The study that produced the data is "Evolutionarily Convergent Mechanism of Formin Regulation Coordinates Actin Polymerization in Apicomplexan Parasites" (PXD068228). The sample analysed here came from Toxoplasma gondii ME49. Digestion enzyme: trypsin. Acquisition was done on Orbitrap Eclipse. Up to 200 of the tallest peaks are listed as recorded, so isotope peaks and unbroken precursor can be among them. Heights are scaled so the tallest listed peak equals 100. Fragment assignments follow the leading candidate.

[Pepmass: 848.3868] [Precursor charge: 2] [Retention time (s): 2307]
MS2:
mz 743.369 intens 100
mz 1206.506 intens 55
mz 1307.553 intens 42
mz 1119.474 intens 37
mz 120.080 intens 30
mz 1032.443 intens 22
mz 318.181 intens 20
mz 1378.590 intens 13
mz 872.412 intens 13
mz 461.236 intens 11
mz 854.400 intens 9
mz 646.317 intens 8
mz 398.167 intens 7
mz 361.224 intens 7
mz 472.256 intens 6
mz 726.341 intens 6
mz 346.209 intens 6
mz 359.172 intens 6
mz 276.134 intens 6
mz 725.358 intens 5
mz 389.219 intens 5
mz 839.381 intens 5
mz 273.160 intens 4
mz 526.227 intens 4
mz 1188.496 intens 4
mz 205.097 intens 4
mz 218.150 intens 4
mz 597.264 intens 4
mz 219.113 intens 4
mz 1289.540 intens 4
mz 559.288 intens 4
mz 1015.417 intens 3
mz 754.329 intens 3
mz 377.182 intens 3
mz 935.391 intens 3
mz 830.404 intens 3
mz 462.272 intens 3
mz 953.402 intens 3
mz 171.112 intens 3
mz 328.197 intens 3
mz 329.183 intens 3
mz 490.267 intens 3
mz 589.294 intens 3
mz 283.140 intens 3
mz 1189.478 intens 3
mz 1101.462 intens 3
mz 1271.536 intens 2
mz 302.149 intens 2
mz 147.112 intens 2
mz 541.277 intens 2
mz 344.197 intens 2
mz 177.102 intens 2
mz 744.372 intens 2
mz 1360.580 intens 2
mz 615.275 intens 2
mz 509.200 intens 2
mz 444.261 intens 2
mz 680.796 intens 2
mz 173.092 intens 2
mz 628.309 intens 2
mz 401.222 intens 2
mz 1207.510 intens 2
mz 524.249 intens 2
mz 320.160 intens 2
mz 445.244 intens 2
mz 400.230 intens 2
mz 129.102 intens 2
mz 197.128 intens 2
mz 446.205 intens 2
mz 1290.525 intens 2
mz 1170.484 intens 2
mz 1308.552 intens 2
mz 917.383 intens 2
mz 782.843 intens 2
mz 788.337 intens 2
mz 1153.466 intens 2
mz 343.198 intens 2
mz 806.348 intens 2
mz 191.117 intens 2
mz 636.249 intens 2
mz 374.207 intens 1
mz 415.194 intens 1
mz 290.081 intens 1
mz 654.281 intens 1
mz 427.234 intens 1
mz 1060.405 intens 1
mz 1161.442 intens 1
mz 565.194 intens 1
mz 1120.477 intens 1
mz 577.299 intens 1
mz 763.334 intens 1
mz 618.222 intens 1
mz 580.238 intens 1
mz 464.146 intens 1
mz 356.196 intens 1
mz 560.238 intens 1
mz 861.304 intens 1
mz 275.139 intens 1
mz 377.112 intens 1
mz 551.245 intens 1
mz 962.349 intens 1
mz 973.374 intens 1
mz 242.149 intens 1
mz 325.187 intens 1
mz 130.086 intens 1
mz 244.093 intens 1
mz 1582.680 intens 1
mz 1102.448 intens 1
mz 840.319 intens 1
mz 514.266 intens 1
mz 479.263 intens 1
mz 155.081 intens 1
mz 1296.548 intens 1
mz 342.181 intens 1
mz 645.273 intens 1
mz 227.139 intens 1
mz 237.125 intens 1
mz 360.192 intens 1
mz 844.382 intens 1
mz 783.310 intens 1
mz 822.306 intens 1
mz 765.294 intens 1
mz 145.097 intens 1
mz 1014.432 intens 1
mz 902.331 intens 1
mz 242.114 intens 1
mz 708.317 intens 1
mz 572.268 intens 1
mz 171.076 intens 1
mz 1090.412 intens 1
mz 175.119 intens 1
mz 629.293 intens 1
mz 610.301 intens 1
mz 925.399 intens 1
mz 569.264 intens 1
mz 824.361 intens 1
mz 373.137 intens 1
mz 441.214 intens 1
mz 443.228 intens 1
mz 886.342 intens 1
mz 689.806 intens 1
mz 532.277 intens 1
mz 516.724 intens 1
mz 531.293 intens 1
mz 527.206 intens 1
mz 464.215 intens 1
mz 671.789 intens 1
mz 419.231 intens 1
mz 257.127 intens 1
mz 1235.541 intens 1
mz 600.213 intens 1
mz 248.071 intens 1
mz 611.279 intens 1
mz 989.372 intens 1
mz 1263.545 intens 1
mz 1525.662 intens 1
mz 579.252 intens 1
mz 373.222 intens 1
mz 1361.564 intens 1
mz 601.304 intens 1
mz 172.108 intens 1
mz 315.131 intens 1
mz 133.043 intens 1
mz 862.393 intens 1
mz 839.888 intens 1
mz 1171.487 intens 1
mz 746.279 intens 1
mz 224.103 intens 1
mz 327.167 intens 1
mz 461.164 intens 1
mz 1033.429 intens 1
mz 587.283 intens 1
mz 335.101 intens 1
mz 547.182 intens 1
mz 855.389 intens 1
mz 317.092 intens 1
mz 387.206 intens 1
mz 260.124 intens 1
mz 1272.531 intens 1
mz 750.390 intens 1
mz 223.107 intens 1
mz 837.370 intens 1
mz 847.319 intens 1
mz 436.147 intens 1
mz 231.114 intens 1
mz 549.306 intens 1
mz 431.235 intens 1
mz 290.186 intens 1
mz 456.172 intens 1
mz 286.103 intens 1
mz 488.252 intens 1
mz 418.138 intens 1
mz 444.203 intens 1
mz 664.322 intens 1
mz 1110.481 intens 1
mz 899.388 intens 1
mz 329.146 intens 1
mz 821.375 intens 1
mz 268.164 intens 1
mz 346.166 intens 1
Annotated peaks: 120.08 [immonium F], 129.10 [y_1-H2O], 130.09 [y_1-NH3], 133.04 [immonium C(cam)], 145.10 [internal AT-CO], 147.11 [y_1], 155.08 [internal PG], 171.11 [b_2], 173.09 [internal AT], 177.10 [internal GF-CO], 191.12 [internal FA-CO], 205.10 [internal GF], 218.15 [y_2], 219.11 [internal FA], 242.11 [internal ATS-H2O], 244.09 [internal QD], 248.07 [internal SC[Carbamidomethyl]], 260.12 [internal ATS], 276.13 [internal GFA], 283.14 [internal PGQ], 290.08 [internal C[Carbamidomethyl]E], 290.19 [a_3], 302.15 [internal FAT-H2O], 315.13 [internal DQA], 317.09 [internal SSC[Carbamidomethyl]-H2O], 318.18 [b_3], 320.16 [internal FAT], 328.20 [y_3-H2O], 329.18 [y_3-NH3], 335.10 [internal SSC[Carbamidomethyl]], 346.21 [y_3], 361.22 [a_4], 377.11 [internal SC[Carbamidomethyl]E], 377.18 [internal GFAT], 389.22 [b_4], 398.17 [internal PGQD], 436.15 [internal TSSC[Carbamidomethyl]], 443.23 [y_4-H2O], 461.24 [y_4], 462.27 [a_5], 464.15 [internal SSC[Carbamidomethyl]E], 472.26 [b_5-H2O], 490.27 [b_5], 516.72 [y_9²⁺], 526.23 [internal PGQDQ], 549.31 [a_6], 559.29 [b_6-H2O], 560.24 [y_10²⁺], 572.27 [y_5-NH3], 577.30 [b_6], 589.29 [y_5], 597.26 [internal PGQDQA], 628.31 [y_6-H2O], 629.29 [y_6-NH3], 645.27 [y_12-H2O²⁺], 646.32 [y_6], 654.28 [y_12²⁺], 680.80 [y_13-H2O²⁺], 689.81 [y_13²⁺], 725.36 [y_7-H2O], 726.34 [y_7-NH3], 743.37 [y_7], 744.37 [y_7+i], 754.33 [y_14-H2O²⁺], 763.33 [y_14²⁺], 782.84 [y_15-H2O²⁺], 806.35 [b_8-H2O], 824.36 [b_8], 839.38 [prec-H2O²⁺], 839.89 [prec-H2O²⁺+i], 854.40 [y_8-H2O], 855.39 [y_8-NH3], 872.41 [y_8], 935.39 [b_9-H2O], 953.40 [b_9], 1014.43 [y_9-H2O], 1015.42 [y_9-NH3], 1032.44 [y_9], 1101.46 [y_10-H2O], 1102.45 [y_10-NH3], 1119.47 [y_10], 1120.48 [y_10+i], 1188.50 [y_11-H2O], 1189.48 [y_11-NH3], 1206.51 [y_11], 1207.51 [y_11+i], 1235.54 [b_12], 1289.54 [y_12-H2O], 1290.53 [y_12-NH3], 1307.55 [y_12], 1308.55 [y_12+i], 1360.58 [y_13-H2O], 1361.56 [y_13-NH3], 1378.59 [y_13], 1525.66 [y_14], 1582.68 [y_15]
Assignment: LGFATSSC[Carbamidomethyl]EPGQDQAK
Probability: 0.99
Modified residues: carbamidomethylation on C8; Error: +1.2 ppm; Share of listed intensity explained: 82%; Backbone bonds with an ion: 15 of 15; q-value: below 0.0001; From protein: RNA recognition motif-containing protein (TGME49_321500, S8FBK6); Residues the ladder does not order: none